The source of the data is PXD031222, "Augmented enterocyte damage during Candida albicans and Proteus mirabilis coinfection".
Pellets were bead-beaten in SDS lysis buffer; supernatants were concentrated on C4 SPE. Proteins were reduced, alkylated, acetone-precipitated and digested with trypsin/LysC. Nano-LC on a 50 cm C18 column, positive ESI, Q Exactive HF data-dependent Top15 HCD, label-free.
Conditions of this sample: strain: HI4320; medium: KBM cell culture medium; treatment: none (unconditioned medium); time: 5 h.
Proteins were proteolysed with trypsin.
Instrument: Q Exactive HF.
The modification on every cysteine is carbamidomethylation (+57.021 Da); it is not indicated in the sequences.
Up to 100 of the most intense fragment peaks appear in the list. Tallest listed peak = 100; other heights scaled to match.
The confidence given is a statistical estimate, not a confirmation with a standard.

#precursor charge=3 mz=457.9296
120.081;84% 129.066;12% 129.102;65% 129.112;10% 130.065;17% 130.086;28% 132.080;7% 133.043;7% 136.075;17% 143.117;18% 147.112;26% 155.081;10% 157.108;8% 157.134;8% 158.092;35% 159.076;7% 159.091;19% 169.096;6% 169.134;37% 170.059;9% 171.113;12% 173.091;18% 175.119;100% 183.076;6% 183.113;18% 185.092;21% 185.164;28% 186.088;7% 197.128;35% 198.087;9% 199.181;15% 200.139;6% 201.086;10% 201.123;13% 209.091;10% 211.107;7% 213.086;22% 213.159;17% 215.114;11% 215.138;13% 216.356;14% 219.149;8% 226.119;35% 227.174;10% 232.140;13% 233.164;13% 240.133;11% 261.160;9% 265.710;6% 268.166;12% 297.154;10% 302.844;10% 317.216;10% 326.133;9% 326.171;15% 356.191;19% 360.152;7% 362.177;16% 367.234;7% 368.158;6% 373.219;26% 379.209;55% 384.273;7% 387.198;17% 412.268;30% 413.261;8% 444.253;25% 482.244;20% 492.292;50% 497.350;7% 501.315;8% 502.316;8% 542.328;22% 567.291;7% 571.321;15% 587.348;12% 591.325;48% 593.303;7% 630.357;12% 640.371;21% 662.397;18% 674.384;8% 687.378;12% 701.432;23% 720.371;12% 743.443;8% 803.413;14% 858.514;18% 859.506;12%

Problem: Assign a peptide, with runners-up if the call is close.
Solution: EAANKPVAVIFGR
Confidence in the match: very strong

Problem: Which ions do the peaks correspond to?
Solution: y1 +R 175.119 | y2 +G 232.140 | y3 +F 379.209 | y4 +I 492.292 | y6 +AV 662.397 | y8 +PV 858.514 | b2 +EA 201.086 | y1-H2O 157.108 | y1-NH3 158.092 | y2-NH3 215.114 | y3-NH3 362.177 | b2-H2O 183.076 | b4-H2O 368.158 | b6-H2O 593.303 | b6-H2O++ 297.154 | a2 173.091 | int PVA 268.166 | int PVAV 367.234 | imm(F) 120.081 | imm(R) 129.112

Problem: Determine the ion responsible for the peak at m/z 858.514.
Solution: The ion y8 accounts for m/z 858.514: the last 8 residues (PVAVIFGR), charge 1+.

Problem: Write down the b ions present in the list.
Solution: b2.

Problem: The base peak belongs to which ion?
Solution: Identity of m/z 175.119: y1 - the last residue (R), charge 1+.

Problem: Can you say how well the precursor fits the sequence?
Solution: The theoretical m/z is 457.9296, which gives an error of 0.0 ppm.